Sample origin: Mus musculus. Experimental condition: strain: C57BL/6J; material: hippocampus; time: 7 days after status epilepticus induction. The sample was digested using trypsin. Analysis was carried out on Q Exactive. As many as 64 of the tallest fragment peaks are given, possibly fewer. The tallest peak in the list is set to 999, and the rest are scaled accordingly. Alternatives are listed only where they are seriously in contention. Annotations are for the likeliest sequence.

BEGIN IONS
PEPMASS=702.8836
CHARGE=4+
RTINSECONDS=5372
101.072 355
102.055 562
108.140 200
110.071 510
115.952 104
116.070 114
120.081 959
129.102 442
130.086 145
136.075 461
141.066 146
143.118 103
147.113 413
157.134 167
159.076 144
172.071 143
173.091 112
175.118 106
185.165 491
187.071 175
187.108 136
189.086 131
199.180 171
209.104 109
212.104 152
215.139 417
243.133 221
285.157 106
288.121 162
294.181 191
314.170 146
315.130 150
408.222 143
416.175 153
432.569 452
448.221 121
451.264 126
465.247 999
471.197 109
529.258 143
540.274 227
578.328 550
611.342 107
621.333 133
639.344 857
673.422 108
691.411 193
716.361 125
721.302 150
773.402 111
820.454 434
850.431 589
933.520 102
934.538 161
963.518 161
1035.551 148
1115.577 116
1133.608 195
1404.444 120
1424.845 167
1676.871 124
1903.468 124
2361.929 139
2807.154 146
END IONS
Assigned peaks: 101.072 [immonium Q], 102.055 [immonium E], 110.071 [immonium H], 120.081 [immonium F], 129.102 [y1-H2O], 130.086 [y1-NH3], 141.066 [int TG-H2O], 147.113 [y1], 159.076 [int TG], 172.071 [int GN], 173.091 [int AT], 187.071 [int GE], 189.086 [b2], 212.104 [int PN], 215.139 [int TI], 243.133 [int LE], 285.157 [int LGN], 294.181 [y2], 314.170 [int LEA], 315.130 [int GEQ], 408.222 [y3], 416.175 [int TGEQ], 448.221 [y4-NH3], 451.264 [int TIHV], 465.247 [y4], 540.274 [b5], 578.328 [y5], 621.333 [b6-H2O], 639.344 [b6], 691.411 [y6], 716.361 [b14-H2O++], 773.402 [b15-NH3++], 820.454 [y7], 850.431 [b8], 963.518 [b9], 1133.608 [y10]
Top candidate: STTIHVPNIATGEQLLEALELLGNFK (prob. 99%)
PTMs: none; Bonds covered: 13 of 25